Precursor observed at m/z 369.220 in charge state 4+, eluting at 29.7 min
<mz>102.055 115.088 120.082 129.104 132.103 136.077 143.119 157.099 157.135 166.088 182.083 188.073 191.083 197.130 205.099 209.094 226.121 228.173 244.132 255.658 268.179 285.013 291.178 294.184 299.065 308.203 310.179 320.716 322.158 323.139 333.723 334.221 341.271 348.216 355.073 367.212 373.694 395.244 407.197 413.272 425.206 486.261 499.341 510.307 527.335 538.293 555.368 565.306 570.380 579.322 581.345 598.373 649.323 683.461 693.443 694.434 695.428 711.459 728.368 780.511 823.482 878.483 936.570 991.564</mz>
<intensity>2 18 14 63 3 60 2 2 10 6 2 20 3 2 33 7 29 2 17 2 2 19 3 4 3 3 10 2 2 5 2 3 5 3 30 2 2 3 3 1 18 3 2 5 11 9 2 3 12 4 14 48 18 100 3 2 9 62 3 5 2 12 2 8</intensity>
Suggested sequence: KRIEAIPQIDKY
Probability: 99%
Modifications: none
Molecular formula: C67H112N18O19
Theoretical neutral mass: 1472.8351 Da
Bond coverage: 7 of 11
Protein: Glutathione S-transferase class-mu 26 kDa isozyme (P08515)
Cleavage: one end was not made by the enzyme
Residues the ladder does not order: K1-E4, P7-Q8
Assigned peaks:
102.055 → imm. E
136.077 → imm. Y
182.083 → y1
255.658 → b4-17^2
268.179 → b2-17
291.178 → b5-17^2
310.179 → y2
373.694 → y6-17^2
407.197 → y3-18
425.206 → y3
499.341 → a4
510.307 → b4-17
527.335 → b4
538.293 → y4
570.380 → a5
581.345 → b5-17
598.373 → b5
649.323 → y5-17
683.461 → a6
693.443 → b6-18
694.434 → b6-17
711.459 → b6
936.570 → b8

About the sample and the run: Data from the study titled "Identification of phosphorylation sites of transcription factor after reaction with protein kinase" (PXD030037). Species of origin: Malus domestica. Sample conditions: extract: in-gel chymotrypsin digest. Protease used: chymotrypsin. MS instrument: Q Exactive.